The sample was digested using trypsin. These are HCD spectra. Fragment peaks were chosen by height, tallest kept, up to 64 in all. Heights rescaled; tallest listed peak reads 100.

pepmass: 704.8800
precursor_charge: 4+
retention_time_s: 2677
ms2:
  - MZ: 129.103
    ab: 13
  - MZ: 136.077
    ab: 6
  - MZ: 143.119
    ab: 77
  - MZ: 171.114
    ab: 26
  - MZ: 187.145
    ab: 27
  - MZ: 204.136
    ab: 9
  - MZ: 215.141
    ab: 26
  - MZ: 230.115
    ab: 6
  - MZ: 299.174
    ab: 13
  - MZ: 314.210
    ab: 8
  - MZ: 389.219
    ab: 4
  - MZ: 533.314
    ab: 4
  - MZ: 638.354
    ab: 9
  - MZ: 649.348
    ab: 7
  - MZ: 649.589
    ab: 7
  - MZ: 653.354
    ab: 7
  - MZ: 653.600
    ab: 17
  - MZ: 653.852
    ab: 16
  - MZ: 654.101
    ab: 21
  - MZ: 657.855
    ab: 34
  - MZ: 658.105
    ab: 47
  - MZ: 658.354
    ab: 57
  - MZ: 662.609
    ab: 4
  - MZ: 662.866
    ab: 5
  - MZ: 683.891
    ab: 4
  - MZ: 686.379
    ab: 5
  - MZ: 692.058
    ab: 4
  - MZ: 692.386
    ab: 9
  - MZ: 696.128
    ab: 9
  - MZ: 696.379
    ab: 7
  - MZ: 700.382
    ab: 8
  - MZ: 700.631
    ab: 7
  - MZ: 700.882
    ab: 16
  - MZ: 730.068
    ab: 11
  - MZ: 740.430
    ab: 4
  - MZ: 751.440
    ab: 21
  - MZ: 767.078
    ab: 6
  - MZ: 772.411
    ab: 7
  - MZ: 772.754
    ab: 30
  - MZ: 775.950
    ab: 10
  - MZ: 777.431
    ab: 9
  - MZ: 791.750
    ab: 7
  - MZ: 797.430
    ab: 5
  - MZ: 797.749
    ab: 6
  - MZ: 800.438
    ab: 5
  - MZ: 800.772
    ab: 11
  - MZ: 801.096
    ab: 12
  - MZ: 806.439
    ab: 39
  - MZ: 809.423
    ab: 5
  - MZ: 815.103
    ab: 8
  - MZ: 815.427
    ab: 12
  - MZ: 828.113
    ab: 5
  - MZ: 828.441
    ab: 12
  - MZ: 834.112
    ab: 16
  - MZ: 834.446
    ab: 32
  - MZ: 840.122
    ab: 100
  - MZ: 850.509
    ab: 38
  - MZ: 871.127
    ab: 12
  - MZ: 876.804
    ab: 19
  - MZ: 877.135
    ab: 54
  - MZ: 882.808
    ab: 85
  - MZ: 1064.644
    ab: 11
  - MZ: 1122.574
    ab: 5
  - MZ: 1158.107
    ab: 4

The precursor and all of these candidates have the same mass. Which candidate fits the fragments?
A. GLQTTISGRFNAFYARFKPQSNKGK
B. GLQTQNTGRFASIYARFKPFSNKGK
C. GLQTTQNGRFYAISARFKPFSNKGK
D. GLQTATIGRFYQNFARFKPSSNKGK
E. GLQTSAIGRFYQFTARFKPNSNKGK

Answer: C
Matched b and y ions stand at 8 for A, 10 for B, 14 for C, 8 for D and 8 for E.

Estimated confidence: 99%
Annotated peaks:
204.136	y2
777.431	y7
389.219	y7++
683.891	y12++
740.430	y13++
775.950	y14++
692.058	y18+++
730.068	y19+++
772.754	y20+++
806.439	y21+++
840.122	y22+++
882.808	y23+++
171.114	b2
299.174	b3
129.103	y1-H2O
143.119	a2
700.382	p-H2O++++
700.631	p-NH3++++
230.115	int QT
136.077	Y immonium
692.386	y18+++ iso1
700.882	p-NH3++++ iso1